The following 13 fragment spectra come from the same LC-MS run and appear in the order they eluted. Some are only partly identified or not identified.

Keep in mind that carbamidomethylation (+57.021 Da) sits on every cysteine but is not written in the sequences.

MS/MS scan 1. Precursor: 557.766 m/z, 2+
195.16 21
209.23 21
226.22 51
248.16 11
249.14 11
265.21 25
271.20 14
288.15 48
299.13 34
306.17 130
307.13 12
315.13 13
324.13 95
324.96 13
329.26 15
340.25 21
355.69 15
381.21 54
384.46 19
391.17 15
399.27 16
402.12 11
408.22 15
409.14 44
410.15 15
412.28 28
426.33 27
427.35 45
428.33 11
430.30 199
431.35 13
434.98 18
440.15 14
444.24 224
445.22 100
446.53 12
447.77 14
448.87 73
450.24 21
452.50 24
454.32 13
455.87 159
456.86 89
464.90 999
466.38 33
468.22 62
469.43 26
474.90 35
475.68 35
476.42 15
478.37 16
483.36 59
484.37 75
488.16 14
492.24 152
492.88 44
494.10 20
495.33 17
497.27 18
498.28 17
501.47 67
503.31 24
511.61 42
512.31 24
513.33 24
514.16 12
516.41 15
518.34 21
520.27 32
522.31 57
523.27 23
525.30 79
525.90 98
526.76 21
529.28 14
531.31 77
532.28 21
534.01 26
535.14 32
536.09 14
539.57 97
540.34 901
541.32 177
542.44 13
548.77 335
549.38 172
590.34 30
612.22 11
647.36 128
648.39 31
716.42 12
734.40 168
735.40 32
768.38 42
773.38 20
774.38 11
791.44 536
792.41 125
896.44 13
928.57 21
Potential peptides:
- GQ(+0.98)HGSGSRQSL (very high)
Elemental formula: C43H71N17O18
Monoisotopic mass: 1113.5163 Da
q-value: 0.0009
Peak annotations: {"464.90": "y9++", "791.44": "y8+", "548.77": "precursor-H2O++", "734.40": "y7+", "455.87": "y9-H2O++", "492.24": "b10++", "306.17": "b3-H2O+", "647.36": "y6+", "792.41": "y8+ isotope", "324.13": "b3+", "525.30": "b6+", "468.22": "b5+", "381.21": "b4+", "768.38": "b8+", "735.40": "y7+ isotope", "648.39": "y6+ isotope", "590.34": "y5+", "503.31": "y4+", "450.24": "b5-H2O+", "928.57": "y9+", "773.38": "y8-H2O+"}

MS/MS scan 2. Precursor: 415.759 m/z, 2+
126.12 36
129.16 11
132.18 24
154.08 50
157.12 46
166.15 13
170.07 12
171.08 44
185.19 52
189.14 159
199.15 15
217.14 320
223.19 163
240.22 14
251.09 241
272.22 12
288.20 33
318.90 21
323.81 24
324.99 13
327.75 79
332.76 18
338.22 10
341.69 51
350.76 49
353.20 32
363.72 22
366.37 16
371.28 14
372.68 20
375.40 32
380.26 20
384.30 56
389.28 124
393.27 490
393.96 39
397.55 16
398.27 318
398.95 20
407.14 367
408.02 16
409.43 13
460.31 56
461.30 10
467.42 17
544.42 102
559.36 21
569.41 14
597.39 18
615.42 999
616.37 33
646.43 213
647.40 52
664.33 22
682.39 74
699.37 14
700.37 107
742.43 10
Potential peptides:
- AISVARTL (very high)
Elemental formula: C36H67N11O11
Monoisotopic mass: 829.5022 Da
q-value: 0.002
Peak annotations: {"407.14": "precursor-H2O++", "646.43": "y6+", "389.28": "y3+", "682.39": "b7-NH3+", "460.31": "y4+", "185.19": "b2+", "647.40": "y6+ isotope", "157.12": "a2+", "353.20": "b4-H2O+", "132.18": "y1+", "323.81": "y6++", "559.36": "y5+", "461.30": "y4+ isotope"}

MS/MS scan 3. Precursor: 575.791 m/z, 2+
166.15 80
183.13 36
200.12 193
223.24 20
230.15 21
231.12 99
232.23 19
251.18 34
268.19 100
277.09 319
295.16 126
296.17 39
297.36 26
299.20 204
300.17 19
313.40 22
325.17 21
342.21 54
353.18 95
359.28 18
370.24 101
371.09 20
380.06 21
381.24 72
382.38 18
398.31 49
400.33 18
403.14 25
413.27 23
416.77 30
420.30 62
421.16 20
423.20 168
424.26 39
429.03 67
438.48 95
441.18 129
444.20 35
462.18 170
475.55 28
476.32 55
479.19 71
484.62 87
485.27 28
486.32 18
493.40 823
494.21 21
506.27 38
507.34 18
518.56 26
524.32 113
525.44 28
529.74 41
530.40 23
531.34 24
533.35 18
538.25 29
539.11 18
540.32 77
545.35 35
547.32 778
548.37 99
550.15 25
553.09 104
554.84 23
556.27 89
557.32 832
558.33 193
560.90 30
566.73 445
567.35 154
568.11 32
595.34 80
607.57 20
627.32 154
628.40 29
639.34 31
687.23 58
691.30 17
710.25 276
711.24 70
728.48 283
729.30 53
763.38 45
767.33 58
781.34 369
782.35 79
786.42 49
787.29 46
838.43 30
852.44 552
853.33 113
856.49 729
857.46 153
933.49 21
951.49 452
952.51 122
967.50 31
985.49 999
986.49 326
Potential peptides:
- AQVAAN(+0.98)ATKEF (very high)
Elemental formula: C50H79N13O18
Monoisotopic mass: 1149.5666 Da
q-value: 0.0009
Peak annotations: {"985.49": "b10+", "493.40": "b10++", "856.49": "b9+", "852.44": "y8+", "951.49": "y9+", "566.73": "precursor-H2O++", "781.34": "y7+", "986.49": "b10+ isotope", "277.09": "y2-H2O+", "728.48": "b8+", "710.25": "y6+ or b8-H2O+", "299.20": "b3+", "200.12": "b2+", "423.20": "y3+", "627.32": "b7+", "857.46": "b9+ isotope", "441.18": "b5+", "295.16": "y2+", "952.51": "y9+ isotope", "853.33": "y8+ isotope", "524.32": "y4+", "370.24": "b4+", "353.18": "b4-NH3+", "556.27": "b6+", "595.34": "y5+", "166.15": "y1+", "782.35": "y7+ isotope", "540.32": "y10++", "342.21": "a4+", "729.30": "b8+ isotope", "763.38": "y7-H2O+", "506.27": "y4-H2O+", "183.13": "b2-NH3+", "967.50": "b10-H2O+", "838.43": "b9-H2O+", "538.25": "b6-H2O+", "628.40": "b7+ isotope", "525.44": "y4+ isotope", "413.27": "a5+", "933.49": "y9-H2O+", "371.09": "b4+ isotope"}

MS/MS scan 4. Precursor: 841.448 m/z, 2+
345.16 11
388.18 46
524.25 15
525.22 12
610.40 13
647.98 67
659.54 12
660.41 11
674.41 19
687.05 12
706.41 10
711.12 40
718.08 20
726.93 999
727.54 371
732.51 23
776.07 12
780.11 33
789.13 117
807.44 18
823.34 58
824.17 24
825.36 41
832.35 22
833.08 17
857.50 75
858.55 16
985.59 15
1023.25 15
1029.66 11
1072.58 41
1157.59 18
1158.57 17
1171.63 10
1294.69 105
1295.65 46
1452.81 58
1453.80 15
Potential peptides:
- TQPPSVSGAPGQRVTIS (high)
Elemental formula: C71H120N22O25
Monoisotopic mass: 1680.8795 Da
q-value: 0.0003
Peak annotations: {"726.93": "y15++", "789.13": "b16++", "857.50": "y8+", "1452.81": "y15+", "1072.58": "y11+", "825.36": "b9+", "732.51": "b15++", "832.35": "precursor-H2O++", "718.08": "y15-H2O++", "858.55": "y8+ isotope", "1453.80": "y15+ isotope"}

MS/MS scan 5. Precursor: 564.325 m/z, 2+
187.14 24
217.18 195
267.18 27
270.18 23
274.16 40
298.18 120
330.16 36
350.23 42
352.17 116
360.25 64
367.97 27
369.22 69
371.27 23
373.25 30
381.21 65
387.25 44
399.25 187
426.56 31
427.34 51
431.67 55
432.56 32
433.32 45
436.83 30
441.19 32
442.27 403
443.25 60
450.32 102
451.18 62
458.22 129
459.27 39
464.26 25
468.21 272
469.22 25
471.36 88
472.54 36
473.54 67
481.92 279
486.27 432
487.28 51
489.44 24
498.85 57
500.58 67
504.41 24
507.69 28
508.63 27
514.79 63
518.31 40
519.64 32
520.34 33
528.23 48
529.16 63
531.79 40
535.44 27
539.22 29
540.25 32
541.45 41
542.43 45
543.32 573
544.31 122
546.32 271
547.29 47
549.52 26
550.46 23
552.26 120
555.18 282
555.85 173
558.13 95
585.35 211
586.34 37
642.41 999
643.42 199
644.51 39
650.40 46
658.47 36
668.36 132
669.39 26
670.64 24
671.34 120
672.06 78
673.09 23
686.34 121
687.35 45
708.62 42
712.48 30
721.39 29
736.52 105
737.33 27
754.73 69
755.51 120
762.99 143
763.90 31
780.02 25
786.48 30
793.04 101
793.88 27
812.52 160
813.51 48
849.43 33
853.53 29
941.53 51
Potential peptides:
- VSEGIVTPRGL (very high)
Elemental formula: C49H86N14O16
Monoisotopic mass: 1126.6346 Da
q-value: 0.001
Peak annotations: {"642.41": "y6+", "543.32": "y5+", "486.27": "b5+", "442.27": "y4+", "555.18": "precursor-H2O++", "468.21": "b5-H2O+", "585.35": "b6+", "643.42": "y6+ isotope", "812.52": "y8+", "668.36": "b7-H2O+", "544.31": "y5+ isotope", "686.34": "b7+", "298.18": "b3-H2O+", "755.51": "y7+", "471.36": "y9++", "443.25": "y4+ isotope", "941.53": "y9+", "487.28": "b5+ isotope", "813.51": "y8+ isotope", "687.35": "b7+ isotope", "586.34": "b6+ isotope", "373.25": "b4+", "669.39": "b7-H2O+ isotope", "469.22": "b5-H2O+ isotope", "187.14": "b2+"}

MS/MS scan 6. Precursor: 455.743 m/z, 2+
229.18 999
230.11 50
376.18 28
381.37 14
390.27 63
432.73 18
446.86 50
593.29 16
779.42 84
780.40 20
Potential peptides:
- VLHQDWL (moderate)
Peak annotations: {"779.42": "b6+", "390.27": "b6++", "446.86": "precursor-H2O++", "780.40": "b6+ isotope", "593.29": "b5+"}

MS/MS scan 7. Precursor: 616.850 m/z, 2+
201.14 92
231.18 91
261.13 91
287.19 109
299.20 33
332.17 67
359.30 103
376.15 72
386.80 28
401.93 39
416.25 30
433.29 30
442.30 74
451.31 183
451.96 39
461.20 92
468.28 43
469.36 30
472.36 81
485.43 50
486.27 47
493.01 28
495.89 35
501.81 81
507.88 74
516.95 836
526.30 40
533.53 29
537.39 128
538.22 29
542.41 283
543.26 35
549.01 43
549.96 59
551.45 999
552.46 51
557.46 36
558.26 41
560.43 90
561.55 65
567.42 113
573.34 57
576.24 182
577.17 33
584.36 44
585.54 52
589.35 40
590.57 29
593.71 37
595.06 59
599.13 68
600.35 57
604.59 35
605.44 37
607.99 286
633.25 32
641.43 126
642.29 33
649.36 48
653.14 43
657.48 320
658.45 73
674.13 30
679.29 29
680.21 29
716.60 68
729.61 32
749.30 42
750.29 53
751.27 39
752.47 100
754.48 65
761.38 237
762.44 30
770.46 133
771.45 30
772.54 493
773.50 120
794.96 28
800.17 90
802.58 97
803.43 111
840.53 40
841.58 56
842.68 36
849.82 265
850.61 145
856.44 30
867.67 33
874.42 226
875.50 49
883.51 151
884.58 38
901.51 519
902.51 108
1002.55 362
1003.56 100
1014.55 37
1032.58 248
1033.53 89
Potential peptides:
- SLMEN(+0.98)GKIKVL (very high)
Elemental formula: C54H97N13O17S
Monoisotopic mass: 1231.6846 Da
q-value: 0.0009
Peak annotations: {"551.45": "b10++", "516.95": "y9++", "901.51": "y8+", "772.54": "y7+", "1002.55": "b9+", "657.48": "y6+", "607.99": "precursor-H2O++", "1032.58": "y9+", "761.38": "b7+", "874.42": "b8+", "451.31": "y8++", "576.24": "b5+", "883.51": "y8-H2O+", "773.50": "y7+ isotope", "902.51": "y8+ isotope", "359.30": "y3+", "1003.56": "b9+ isotope", "201.14": "b2+", "461.20": "b4+", "231.18": "y2+", "1033.53": "y9+ isotope", "501.81": "b9++", "472.36": "y4+", "658.45": "y6+ isotope", "332.17": "b3+", "875.50": "b8+ isotope", "558.26": "b5-H2O+", "1014.55": "y9-H2O+", "577.17": "b5+ isotope", "633.25": "b6+", "856.44": "b8-H2O+", "433.29": "a4+", "762.44": "b7+ isotope"}

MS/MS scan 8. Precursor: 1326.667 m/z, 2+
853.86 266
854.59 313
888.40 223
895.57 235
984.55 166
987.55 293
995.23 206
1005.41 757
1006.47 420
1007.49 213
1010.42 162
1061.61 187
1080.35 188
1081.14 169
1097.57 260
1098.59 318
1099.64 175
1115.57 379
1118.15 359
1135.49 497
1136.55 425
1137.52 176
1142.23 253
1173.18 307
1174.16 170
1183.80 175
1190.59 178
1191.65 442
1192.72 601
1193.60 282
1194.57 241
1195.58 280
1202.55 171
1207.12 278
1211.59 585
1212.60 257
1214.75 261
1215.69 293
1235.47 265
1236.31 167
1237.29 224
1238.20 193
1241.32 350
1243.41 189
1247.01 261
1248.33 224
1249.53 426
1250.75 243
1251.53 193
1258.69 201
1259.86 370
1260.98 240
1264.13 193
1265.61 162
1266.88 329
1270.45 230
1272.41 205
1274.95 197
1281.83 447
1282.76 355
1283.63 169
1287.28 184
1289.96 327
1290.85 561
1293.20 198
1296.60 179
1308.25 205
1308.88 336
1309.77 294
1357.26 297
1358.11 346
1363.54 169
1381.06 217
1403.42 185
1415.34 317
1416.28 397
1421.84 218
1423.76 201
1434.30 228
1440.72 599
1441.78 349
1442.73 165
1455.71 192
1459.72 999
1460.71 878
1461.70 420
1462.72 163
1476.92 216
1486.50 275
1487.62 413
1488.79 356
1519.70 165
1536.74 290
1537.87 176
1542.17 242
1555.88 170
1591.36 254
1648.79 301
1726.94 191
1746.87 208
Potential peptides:
- AVTGNGLANQGNNPEVQVDTSKPDIL with an M+1 precursor (moderate)
- AVTGN(+0.98)GLANQGNNPEVQVDTSKPDIL (very low)
- AVTGNGLANQGNN(+0.98)PEVQVDTSKPDIL (very low)
The extra dalton could be deamidation or an isotope peak.
Peak annotations (top candidate): {"1440.72": "y13+", "1211.59": "b13+", "1290.85": "y25++", "1115.57": "y10+", "1241.32": "y24++", "1441.78": "y13+ isotope", "987.55": "y9+", "1536.74": "b16+", "1214.75": "y11+", "1097.57": "b12+", "1212.60": "b13+ isotope", "888.40": "y8+", "1746.87": "b18-NH3+", "1190.59": "y23++", "1537.87": "b16+ isotope", "984.55": "y18++", "1519.70": "b16-NH3+"}

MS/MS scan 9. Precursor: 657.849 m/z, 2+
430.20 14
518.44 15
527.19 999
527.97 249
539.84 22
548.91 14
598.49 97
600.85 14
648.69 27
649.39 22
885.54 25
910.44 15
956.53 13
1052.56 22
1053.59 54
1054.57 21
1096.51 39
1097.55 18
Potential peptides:
- SGEGVGPVNISVVT (high)
Elemental formula: C56H95N15O21
Monoisotopic mass: 1313.6827 Da
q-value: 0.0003
Peak annotations: {"1096.51": "b12+", "885.54": "y9+", "1097.55": "b12+ isotope", "910.44": "b10+", "430.20": "b5+"}

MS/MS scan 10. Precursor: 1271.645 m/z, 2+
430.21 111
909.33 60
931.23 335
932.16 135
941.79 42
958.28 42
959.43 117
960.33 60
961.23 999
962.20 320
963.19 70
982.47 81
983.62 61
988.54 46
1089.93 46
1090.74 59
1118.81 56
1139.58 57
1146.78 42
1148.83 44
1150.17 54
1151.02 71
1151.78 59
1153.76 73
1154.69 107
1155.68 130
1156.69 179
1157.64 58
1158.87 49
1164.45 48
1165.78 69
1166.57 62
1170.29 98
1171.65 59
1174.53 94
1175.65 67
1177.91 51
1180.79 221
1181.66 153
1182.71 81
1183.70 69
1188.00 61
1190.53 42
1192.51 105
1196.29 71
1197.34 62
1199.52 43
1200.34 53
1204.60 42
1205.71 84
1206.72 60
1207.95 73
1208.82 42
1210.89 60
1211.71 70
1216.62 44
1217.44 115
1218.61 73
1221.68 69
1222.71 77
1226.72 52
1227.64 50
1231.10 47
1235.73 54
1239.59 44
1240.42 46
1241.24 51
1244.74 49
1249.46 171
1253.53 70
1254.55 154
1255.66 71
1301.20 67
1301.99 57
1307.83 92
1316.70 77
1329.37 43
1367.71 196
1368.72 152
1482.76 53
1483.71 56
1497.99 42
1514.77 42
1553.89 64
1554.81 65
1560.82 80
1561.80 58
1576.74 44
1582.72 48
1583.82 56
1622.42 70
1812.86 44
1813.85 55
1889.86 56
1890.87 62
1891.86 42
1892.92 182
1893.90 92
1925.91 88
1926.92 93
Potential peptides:
- TLNDNARSSPVVIDASTAIDAPSNL with an M+1 precursor (very high)
Elemental formula: C106H177N31O41
Monoisotopic mass: 2540.2718 Da
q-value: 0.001
Peak annotations: {"1367.71": "b13+", "1254.55": "b12+", "1155.68": "b11+", "959.43": "b9+", "430.21": "y4+", "1174.53": "y12+", "1926.92": "b19+ isotope", "1925.91": "b19+", "1205.71": "b24++", "1255.66": "b12+ isotope", "1175.65": "y12+ isotope", "1554.81": "b15+ isotope", "1553.89": "b15+", "960.33": "b9+ isotope", "1583.82": "y16+ isotope", "1483.71": "b14+ isotope", "1813.85": "b18+ isotope", "1482.76": "b14+", "1582.72": "y16+", "988.54": "y10+", "1812.86": "b18+"}

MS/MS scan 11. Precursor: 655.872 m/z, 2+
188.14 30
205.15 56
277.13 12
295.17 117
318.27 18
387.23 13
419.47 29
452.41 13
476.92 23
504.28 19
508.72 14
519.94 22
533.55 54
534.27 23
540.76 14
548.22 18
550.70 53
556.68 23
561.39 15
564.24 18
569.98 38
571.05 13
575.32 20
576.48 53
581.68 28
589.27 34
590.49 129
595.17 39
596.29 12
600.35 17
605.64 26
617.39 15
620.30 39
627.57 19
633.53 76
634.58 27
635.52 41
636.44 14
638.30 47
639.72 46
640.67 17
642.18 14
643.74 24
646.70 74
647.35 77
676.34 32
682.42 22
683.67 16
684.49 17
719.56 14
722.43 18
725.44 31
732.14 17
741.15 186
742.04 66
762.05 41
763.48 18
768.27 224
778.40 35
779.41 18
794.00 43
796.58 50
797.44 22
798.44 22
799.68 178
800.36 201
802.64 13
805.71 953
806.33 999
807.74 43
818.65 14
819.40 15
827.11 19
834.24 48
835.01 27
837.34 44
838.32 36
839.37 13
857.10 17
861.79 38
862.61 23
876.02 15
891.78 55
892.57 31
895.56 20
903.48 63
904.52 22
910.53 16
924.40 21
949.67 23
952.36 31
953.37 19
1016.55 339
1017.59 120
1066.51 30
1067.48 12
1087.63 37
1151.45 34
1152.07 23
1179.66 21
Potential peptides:
- ITDAFQKVIYL (high)
Elemental formula: C63H99N13O17
Monoisotopic mass: 1309.7282 Da
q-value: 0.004
Peak annotations: {"1016.55": "b9+", "590.49": "b10++ or y10-H2O++", "1017.59": "b9+ isotope", "295.17": "y2+", "903.48": "b8+", "635.52": "y5+", "676.34": "b6+", "904.52": "b8+ isotope", "636.44": "y5+ isotope"}

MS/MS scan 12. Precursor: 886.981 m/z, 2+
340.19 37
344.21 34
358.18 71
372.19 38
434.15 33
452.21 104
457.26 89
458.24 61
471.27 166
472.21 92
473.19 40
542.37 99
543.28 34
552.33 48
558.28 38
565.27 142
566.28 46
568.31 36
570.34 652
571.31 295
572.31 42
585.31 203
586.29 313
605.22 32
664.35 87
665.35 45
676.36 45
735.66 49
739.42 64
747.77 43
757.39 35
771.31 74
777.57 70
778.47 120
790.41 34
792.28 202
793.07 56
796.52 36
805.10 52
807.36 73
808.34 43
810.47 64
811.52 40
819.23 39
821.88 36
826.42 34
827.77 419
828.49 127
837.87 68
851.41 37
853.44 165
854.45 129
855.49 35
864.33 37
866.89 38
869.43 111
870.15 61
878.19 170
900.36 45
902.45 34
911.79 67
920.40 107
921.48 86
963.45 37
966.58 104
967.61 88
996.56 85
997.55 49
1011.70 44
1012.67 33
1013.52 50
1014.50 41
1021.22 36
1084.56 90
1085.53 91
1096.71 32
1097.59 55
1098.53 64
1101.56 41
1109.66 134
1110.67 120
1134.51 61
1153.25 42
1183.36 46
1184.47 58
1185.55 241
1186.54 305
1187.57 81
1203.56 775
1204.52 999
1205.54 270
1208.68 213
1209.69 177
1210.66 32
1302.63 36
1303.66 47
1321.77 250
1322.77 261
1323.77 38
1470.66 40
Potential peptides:
- ILERLNAGEIVIGDGGF (high)
Elemental formula: C79H129N21O25
Monoisotopic mass: 1771.9468 Da
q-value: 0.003
Peak annotations: {"1322.77": "b12+ isotope", "1321.77": "b12+", "1208.68": "b11+", "792.28": "b7-H2O+", "1209.69": "b11+ isotope", "878.19": "precursor-H2O++", "565.27": "y6+", "1109.66": "b10+", "452.21": "y5+", "664.35": "y7+", "996.56": "b9+", "739.42": "b6+", "810.47": "b7+", "997.55": "b9+ isotope", "566.28": "y6+ isotope", "665.35": "y7+ isotope", "811.52": "b7+ isotope", "963.45": "y10+"}

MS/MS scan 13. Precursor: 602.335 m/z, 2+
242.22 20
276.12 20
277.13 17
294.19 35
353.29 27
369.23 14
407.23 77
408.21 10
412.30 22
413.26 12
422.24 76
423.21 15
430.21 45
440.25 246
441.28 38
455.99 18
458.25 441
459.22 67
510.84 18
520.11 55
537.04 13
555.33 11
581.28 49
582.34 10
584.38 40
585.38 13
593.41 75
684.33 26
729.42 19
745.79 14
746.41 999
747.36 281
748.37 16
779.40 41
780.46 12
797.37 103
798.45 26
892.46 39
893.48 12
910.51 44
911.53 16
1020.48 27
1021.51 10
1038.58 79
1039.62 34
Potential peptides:
- LASSVPEILQF (very high)
Elemental formula: C56H90N12O17
Monoisotopic mass: 1202.6547 Da
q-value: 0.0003
Peak annotations: {"746.41": "y6+", "458.25": "b5+", "747.36": "y6+ isotope", "440.25": "b5-H2O+", "797.37": "b8+", "1038.58": "b10+", "407.23": "y3+", "593.41": "precursor-H2O++", "459.22": "b5+ isotope", "430.21": "a5+", "910.51": "b9+", "779.40": "b8-H2O+", "892.46": "b9-H2O+", "441.28": "b5-H2O+ isotope", "294.19": "y2+", "1039.62": "b10+ isotope", "1020.48": "b10-H2O+", "798.45": "b8+ isotope", "684.33": "b7+", "911.53": "b9+ isotope", "893.48": "b9-H2O+ isotope", "780.46": "b8-H2O+ isotope", "555.33": "b6+", "408.21": "y3+ isotope"}

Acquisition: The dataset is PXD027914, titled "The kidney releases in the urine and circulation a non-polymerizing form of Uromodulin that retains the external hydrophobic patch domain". The biological source of the sample is Homo sapiens. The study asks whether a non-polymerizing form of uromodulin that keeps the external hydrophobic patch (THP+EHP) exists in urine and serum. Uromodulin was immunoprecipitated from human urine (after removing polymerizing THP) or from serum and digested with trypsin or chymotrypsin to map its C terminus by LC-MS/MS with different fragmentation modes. Recorded for this sample: method: Orbitrap Fusion Lumos, chymotrypsin digest, CID. Proteolysis: chymotrypsin. Which fragmentation method? CID. Fragment masses are of low resolution, good to about 0.5 m/z.